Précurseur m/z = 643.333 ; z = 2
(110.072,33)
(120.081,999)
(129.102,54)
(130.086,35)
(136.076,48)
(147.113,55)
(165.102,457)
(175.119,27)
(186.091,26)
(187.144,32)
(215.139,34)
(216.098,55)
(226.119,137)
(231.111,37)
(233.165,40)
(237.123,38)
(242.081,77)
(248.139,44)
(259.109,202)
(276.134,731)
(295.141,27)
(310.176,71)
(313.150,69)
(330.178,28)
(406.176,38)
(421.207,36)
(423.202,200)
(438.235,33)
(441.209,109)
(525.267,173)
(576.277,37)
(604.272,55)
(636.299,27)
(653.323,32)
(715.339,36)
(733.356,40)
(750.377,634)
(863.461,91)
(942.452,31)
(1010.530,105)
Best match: FQFLPQSQYK - confident, 99%
Modifications: none | Theoretical neutral mass: 1284.6503 Da | Bonds covered: 8 of 9 | Observed mass: 1284.651 Da | Residues whose order the peaks leave open: F1-Q2
Ion assignments:
120.081,immonium F
276.134,b_2+
750.377,y_6+
259.109,b_2-NH3+
423.202,b_3+
525.267,y_4+
226.119,internal PQ
441.209,internal PQSQ
1010.530,y_8+
863.461,y_7+
310.176,y_2+
313.150,internal PQS
216.098,internal QS
147.113,y_1+
604.272,internal PQSQY
129.102,y_1-H2O+
136.076,immonium Y
248.139,a_2+
733.356,y_6-NH3+
406.176,b_3-NH3+
421.207,y_3-NH3+
130.086,y_1-NH3+
438.235,y_3+
653.323,y_5+
636.299,y_5-NH3+
295.141,internal PQS-H2O

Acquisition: Species in the dataset: Spodoptera frugiperda and Trichoplusia ni. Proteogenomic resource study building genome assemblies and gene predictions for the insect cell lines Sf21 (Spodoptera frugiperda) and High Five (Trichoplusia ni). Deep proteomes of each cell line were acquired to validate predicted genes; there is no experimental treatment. Recorded for this sample: strain: Sf21; material: cells; extract: tryptic peptides, high pH reversed-phase prefractionated; method: MaxQuant Andromeda peak list, HCD FTMS. For digestion, trypsin was used. Charge deconvolution was applied to those fragments whose charge was readable.